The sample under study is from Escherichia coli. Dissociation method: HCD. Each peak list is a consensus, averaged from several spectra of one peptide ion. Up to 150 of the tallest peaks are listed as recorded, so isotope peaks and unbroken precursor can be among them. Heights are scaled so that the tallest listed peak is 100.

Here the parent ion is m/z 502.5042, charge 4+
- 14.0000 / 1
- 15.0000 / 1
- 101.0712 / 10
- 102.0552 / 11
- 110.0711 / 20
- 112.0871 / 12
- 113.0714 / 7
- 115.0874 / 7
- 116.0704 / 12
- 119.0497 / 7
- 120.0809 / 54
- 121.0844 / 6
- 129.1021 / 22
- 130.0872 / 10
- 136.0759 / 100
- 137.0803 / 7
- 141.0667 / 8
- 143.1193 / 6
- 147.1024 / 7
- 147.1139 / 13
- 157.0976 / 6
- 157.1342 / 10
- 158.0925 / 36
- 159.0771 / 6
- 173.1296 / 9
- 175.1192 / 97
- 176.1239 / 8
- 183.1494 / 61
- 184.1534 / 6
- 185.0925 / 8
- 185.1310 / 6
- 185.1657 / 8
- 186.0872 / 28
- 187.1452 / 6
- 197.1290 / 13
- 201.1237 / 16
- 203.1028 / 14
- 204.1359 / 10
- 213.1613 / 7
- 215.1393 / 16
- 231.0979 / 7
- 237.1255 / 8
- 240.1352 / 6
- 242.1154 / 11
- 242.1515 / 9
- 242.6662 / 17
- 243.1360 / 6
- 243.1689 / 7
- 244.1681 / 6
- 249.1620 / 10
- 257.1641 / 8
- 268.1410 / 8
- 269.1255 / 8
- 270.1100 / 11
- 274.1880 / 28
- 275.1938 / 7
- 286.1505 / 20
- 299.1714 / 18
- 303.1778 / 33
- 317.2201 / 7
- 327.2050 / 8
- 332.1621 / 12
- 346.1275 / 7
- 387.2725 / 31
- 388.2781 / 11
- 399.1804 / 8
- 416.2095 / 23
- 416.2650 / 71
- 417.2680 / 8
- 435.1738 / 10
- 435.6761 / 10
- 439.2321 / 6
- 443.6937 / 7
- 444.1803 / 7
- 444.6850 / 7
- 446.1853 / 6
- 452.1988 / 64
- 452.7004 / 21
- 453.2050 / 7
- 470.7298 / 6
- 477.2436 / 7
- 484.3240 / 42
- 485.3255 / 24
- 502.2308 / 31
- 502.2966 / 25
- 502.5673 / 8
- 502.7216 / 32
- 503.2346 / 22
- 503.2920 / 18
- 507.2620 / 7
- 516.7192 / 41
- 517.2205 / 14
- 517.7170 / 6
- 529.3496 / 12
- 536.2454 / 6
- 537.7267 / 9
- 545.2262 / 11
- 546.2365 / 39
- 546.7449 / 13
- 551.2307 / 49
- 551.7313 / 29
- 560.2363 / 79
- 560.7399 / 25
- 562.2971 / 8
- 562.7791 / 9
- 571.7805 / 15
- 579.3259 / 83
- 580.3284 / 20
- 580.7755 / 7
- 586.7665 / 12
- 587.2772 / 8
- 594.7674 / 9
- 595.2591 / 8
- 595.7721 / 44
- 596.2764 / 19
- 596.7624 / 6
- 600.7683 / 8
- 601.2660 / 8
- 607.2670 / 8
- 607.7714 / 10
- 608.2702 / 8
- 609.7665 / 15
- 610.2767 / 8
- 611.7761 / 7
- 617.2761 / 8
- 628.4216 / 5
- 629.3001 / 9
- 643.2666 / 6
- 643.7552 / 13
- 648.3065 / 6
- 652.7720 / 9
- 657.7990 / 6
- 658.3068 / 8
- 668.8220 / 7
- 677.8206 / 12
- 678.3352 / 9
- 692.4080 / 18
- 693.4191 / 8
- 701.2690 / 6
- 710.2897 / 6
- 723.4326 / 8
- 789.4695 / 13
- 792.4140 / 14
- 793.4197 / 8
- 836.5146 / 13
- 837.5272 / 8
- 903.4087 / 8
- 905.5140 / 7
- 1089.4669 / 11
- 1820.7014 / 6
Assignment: NAIPSGIPDESVPLYLQR with a potassium ion in place of a proton (+37.956 Da) (unlocalised) - 99%
Protein: Uncharacterized protein YibT (yibT, Q2M7R5)
Protein positions: 36-53
Marked peaks:
101.07  imm(Q)
102.06  imm(E)
112.09  imm(R-NH3)
136.08  imm(Y)
137.08  imm(Y) M+1
158.09  a2
175.12  y1
176.12  y1 M+1
186.09  b2
242.12  int PSG
286.15  y2-NH3
299.17  b3
303.18  y2
416.27  y3
417.27  y3 M+1
562.30  y4-NH3
579.33  y4
580.33  y4 M+1
629.30  y10(2+)
668.82  y11-H2O(2+)
677.82  y11(2+)
692.41  y5
693.42  y5 M+1
789.47  y6
903.41  b9